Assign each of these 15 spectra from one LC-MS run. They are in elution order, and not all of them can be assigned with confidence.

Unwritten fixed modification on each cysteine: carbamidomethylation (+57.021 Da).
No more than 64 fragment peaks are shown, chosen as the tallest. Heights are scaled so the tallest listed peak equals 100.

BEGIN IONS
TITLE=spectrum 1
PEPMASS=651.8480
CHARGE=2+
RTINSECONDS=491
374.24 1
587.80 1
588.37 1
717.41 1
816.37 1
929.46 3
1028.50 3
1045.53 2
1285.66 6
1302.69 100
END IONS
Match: KQEEAETLVQK [0.90]
Chemical formula: C55H95N15O21 | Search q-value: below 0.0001
Annotation:
1302.69: precursor
929.46: b8
717.41: y6
587.80: y10++
374.24: y3
816.37: b7
588.37: y5

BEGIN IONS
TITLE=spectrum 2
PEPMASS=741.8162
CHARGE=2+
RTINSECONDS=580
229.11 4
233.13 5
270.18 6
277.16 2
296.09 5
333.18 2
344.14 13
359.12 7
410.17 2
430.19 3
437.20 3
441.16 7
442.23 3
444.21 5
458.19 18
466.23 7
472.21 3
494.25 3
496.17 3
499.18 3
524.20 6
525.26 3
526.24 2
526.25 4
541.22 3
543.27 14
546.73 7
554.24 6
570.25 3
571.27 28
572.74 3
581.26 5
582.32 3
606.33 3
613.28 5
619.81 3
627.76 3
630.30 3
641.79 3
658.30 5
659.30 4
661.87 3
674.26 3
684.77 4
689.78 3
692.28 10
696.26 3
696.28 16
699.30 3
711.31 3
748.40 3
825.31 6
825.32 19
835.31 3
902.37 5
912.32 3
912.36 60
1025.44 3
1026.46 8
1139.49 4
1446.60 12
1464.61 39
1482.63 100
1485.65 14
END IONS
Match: VEDNLSEDDSTMK [0.99]
Chemical formula: C58H95N15O28S | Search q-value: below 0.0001
Annotation:
1482.63: precursor
912.36: y8
571.27: b5
825.32: y7
458.19: b4
696.28: y6
543.27: a5
344.14: b3
692.28: y12++
441.16: b4-NH3
466.23: y4
359.12: EDN internal
554.24: b5-NH3
444.21: NLSE internal
902.37: b8
581.26: y5
658.30: b6
229.11: b2
1139.49: y10
630.30: a6
430.19: a4
1025.44: y9
570.25: y10++
627.76: y11++

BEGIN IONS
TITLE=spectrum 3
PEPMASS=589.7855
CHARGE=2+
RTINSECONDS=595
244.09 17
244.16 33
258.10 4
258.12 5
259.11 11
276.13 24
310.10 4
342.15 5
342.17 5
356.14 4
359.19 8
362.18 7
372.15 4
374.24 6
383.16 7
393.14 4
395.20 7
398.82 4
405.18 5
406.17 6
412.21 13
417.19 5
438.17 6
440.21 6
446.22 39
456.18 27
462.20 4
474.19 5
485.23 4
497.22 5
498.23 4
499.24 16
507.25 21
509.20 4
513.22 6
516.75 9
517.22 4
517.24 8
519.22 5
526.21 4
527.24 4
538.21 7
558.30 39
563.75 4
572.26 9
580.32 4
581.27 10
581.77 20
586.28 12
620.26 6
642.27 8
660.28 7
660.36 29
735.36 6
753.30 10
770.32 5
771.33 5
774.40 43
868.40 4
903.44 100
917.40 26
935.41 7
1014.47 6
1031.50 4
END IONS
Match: FQENTLSDPK [0.99]
Chemical formula: C51H79N13O19 | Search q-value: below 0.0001
Annotation:
903.44: y8
774.40: y7
446.22: y4
244.16: y2
660.36: y6
917.40: b8-H2O
276.13: b2
507.25: y9-H2O++
244.09: EN internal
259.11: b2-NH3
581.27: precursor-NH3++
359.19: y3
935.41: b8
620.26: b5
1014.47: b9-H2O
258.12: b2-H2O
417.19: TLSD internal
519.22: b4
405.18: b3
342.17: y3-NH3
372.15: QEN internal
1031.50: y9

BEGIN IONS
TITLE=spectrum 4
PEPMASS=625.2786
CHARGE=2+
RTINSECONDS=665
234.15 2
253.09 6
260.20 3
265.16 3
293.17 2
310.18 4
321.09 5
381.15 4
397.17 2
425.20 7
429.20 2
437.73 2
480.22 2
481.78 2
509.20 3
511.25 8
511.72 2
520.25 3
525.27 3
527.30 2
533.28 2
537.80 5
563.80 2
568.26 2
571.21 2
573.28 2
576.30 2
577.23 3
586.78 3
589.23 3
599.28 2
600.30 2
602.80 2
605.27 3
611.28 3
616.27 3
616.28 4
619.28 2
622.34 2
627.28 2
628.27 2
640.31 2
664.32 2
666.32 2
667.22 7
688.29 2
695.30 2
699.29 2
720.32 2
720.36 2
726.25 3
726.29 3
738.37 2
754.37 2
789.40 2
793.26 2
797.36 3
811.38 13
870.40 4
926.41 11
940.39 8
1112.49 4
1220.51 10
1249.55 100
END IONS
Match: HDGAMVDVDYK [0.90]
Chemical formula: C53H80N14O19S | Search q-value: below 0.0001
Annotation:
1249.55: precursor
940.39: b9
425.20: y3
253.09: b2
310.18: y2
381.15: b4
1112.49: y10
616.28: precursor-H2O++
726.29: b7
738.37: y6
720.36: y6-H2O

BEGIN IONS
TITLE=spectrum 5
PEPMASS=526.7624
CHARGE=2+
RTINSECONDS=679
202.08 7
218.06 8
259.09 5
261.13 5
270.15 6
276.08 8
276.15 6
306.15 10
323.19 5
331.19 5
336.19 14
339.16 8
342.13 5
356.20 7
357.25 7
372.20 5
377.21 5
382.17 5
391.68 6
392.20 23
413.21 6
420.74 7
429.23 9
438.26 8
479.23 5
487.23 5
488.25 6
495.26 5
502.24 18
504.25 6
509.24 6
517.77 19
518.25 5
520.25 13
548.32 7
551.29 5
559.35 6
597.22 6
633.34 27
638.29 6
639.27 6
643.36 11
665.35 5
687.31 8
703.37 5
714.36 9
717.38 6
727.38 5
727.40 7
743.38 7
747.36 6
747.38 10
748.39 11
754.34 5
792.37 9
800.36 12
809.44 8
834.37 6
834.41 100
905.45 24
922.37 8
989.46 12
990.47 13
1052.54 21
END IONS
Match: FASNLQNMK [0.99]
Chemical formula: C45H73N13O14S | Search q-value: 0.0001
Annotation:
834.41: y7
633.34: y5
905.45: y8
392.20: y3
517.77: precursor-H2O++
502.24: y4-H2O
520.25: y4
306.15: b3
747.38: y6
261.13: y2-NH3
518.25: precursor-NH3++

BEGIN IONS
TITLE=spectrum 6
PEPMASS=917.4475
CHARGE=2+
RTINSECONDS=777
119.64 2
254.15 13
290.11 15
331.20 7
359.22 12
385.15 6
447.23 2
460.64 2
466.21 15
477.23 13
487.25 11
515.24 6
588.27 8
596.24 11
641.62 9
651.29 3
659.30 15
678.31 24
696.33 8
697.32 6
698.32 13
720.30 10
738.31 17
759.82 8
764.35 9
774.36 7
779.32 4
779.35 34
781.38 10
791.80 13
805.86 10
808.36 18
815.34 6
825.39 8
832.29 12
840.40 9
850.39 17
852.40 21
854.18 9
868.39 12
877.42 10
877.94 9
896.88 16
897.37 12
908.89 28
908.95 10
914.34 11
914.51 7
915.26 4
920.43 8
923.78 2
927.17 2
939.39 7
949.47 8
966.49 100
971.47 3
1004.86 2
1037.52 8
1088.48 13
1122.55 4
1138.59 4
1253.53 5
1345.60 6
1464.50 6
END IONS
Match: LASSSSYTAPPLNEDGPK [0.90]
Chemical formula: C79H124N20O30 | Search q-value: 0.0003
Annotation:
966.49: y9
779.35: b8-H2O
678.31: b7-H2O
852.40: y8-NH3
850.39: b9-H2O
659.30: y6
254.15: b3-H2O
868.39: b9
908.95: precursor-NH3++
949.47: y9-NH3
696.33: b7
825.39: y16++
1037.52: y10
515.24: b6-H2O
1138.59: y11

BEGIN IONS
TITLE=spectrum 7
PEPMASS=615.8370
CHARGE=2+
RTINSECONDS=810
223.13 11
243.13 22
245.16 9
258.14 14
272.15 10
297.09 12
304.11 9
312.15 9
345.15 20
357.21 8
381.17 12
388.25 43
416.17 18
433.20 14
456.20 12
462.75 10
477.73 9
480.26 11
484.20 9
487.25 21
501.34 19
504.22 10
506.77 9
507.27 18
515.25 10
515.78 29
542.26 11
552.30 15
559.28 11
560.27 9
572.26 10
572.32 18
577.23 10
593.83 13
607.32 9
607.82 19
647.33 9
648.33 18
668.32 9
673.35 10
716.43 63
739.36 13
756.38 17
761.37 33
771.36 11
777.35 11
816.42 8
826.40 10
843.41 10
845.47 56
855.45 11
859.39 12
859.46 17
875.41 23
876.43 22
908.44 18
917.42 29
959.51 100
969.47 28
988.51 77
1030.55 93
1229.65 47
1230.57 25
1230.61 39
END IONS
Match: SIANETNILQK [0.99]
Chemical formula: C52H91N15O19 | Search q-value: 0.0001
Annotation:
959.51: y8
1030.55: y9
716.43: y6
845.47: y7
388.25: y3
515.78: y9++
487.25: a5
501.34: y4
572.32: y10++
507.27: y9-NH3++
480.26: y8++
826.40: b8-NH3
843.41: b8
515.25: b5
506.77: y9-H2O++
607.32: precursor-NH3++

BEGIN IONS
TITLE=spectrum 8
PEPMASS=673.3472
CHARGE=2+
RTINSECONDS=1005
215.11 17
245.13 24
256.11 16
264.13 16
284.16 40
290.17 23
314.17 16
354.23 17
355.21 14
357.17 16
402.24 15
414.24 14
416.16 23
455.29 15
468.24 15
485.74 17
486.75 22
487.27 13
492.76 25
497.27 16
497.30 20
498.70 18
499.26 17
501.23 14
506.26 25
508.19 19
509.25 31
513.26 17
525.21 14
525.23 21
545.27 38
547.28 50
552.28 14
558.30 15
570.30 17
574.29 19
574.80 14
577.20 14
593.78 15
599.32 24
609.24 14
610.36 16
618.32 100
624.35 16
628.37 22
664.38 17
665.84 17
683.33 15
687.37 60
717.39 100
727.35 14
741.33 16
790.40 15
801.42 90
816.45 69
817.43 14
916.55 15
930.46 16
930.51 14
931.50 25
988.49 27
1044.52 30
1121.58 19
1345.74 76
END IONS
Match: STIGWNGDIINR [0.90]
Chemical formula: C58H92N18O19 | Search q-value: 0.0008
Annotation:
801.42: y7
687.37: y6
284.16: b3-H2O
545.27: b5
1044.52: y9
485.74: y8-NH3++
570.30: y10-H2O++
402.24: y3

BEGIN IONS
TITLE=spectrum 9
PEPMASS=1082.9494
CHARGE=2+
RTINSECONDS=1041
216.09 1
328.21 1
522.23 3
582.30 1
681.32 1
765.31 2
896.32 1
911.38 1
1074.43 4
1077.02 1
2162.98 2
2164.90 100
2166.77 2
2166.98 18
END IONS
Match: HDFYMDSYELVENTCNK [0.60] or something unlisted [0.40]
Annotation:
2164.90: precursor
1074.43: precursor-NH3++
522.23: y4
765.31: y6
896.32: b7

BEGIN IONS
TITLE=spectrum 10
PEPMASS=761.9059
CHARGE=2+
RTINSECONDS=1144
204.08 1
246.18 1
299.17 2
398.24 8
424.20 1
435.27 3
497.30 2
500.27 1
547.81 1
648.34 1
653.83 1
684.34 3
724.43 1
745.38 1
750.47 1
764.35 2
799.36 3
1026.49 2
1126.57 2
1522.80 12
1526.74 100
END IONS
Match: NLAVVNLDWDHVK [0.90]
Chemical formula: C69H107N19O20 | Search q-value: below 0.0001
Annotation:
1522.80: precursor
398.24: b4
684.34: y5
799.36: y6
1026.49: y8
497.30: b5
299.17: b3
724.43: b7
648.34: y11++
246.18: y2

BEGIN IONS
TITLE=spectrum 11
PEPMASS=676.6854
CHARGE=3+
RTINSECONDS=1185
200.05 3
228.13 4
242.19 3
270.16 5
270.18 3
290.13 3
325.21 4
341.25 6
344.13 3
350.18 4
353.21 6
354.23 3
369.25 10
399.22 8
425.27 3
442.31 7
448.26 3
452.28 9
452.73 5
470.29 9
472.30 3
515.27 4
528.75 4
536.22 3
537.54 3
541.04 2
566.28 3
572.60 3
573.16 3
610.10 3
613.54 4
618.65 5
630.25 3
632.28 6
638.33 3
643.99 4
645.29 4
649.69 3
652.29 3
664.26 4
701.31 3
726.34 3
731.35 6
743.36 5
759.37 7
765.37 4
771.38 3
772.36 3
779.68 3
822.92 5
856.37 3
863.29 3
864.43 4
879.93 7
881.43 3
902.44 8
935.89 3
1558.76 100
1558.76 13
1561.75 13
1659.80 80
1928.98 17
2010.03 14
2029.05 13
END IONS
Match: VGLVTPTVMDIHTSEMGIK [0.90]
Chemical formula: C88H150N22O28S2 | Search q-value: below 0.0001
Annotation:
1659.80: y15
1928.98: y18
1558.76: y14
369.25: b4
452.28: b5-H2O
470.29: b5
902.44: y8
399.22: VTPT internal
879.93: y16++
731.35: y13++
341.25: a4
765.37: y7
270.18: b3
771.38: y14-NH3++
242.19: a3
448.26: y4

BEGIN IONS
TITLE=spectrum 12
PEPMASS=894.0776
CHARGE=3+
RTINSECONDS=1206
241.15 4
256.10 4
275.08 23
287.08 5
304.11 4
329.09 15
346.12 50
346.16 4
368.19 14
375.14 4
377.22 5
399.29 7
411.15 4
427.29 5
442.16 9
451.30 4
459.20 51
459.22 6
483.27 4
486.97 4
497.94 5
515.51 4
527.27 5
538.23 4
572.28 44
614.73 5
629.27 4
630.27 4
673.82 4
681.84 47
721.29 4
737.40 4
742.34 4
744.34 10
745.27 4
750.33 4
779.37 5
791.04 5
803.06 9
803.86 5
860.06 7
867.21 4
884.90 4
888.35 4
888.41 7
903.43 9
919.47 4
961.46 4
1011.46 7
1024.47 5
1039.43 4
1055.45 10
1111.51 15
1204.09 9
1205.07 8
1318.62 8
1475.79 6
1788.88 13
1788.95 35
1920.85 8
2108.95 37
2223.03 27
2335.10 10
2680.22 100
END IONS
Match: NCAILSTDISSEAYSAMEGTEFRK [0.90]
Chemical formula: C112H178N30O42S2 | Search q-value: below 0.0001
Annotation:
2680.22: precursor
459.20: b4
346.12: b3
572.28: b5
2108.95: y19
275.08: b2
329.09: b3-NH3
1111.51: y20++
2335.10: y21
903.43: y16++
1318.62: y11
1920.85: y17
1011.46: y18++
888.41: precursor-NH3+++
742.34: b7-H2O
737.40: y6

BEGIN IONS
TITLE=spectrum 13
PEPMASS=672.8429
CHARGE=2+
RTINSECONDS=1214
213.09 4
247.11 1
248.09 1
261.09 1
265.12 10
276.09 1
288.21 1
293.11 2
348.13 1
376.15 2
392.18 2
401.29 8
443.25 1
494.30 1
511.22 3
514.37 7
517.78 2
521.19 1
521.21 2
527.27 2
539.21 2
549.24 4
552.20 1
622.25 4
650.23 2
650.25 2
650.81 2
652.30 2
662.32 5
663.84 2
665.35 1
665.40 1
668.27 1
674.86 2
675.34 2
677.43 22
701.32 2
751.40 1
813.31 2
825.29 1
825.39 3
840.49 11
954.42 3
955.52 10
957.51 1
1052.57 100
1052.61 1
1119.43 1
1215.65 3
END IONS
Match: EYPDYYIIIR [0.99]
Chemical formula: C65H93N13O18 | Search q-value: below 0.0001
Annotation:
1052.57: y8
677.43: y5
840.49: y6
265.12: a2
955.52: y7
401.29: y3
514.37: y4
213.09: PD internal
1215.65: y9
539.21: YPDY internal
650.25: b5-H2O
813.31: b6-H2O
517.78: y8-H2O++
293.11: b2
376.15: YPD internal
663.84: precursor-H2O++
652.30: PDYYI internal
288.21: y2

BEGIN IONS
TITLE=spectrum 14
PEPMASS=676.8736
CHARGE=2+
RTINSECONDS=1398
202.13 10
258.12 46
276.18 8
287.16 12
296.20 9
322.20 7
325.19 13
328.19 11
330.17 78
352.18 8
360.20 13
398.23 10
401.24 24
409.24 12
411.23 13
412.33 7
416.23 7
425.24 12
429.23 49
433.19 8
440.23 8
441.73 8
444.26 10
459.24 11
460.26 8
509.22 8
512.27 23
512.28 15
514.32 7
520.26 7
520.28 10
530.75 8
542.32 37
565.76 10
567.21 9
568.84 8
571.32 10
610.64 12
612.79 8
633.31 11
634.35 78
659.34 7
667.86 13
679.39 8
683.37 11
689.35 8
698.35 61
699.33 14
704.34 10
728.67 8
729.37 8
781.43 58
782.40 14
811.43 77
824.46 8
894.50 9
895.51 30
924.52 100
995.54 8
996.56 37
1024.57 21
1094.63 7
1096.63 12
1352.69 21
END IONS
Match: TDLVILWYTTK [0.99]
Chemical formula: C65H101N13O18 | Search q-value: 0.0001
Annotation:
924.52: y7
330.17: b3
811.43: y6
698.35: y5
429.23: b4
542.32: b5
401.24: a4
512.27: y4
411.23: b4-H2O
328.19: DLV internal
568.84: y9++
Probable second peptide in the scan: AWVTLFPQVYK (2+), giving b2 258.12, y3 409.24, b5 571.32, y5 634.35, y7 894.50

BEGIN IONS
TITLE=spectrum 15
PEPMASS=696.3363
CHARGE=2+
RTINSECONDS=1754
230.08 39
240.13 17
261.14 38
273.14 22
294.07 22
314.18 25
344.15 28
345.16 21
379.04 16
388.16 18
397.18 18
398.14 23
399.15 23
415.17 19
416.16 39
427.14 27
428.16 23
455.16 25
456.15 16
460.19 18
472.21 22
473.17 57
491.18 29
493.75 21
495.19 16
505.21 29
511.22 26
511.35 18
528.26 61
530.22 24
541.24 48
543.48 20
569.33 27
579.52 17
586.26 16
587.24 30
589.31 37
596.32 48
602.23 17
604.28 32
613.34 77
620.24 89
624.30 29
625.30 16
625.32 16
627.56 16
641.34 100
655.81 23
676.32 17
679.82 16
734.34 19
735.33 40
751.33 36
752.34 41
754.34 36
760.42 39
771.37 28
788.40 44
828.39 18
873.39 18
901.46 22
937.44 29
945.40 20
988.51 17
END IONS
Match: LNNWLFGWNDL [0.90]
Chemical formula: C67H90N16O17 | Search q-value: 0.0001
Annotation:
641.34: b5
613.34: a5
528.26: b4
473.17: GWND internal
788.40: b6
416.16: WND internal
760.42: a6
751.33: y6
604.28: y5
587.24: y5-NH3
624.30: b5-NH3
344.15: y3-NH3
771.37: b6-NH3
511.22: b4-NH3
314.18: a3
530.22: y4-NH3
415.17: NNW internal
828.39: b7-NH3
586.26: y5-H2O

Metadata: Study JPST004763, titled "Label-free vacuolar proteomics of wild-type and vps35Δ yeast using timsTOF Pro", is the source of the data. The sample was taken from Saccharomyces cerevisiae. Sample details: strain: BY4741; material: isolated vacuoles; genotype: vps35 deletion; time: stationary phase. The protein sample was treated with trypsin for digestion. Measured on timsTOF Pro.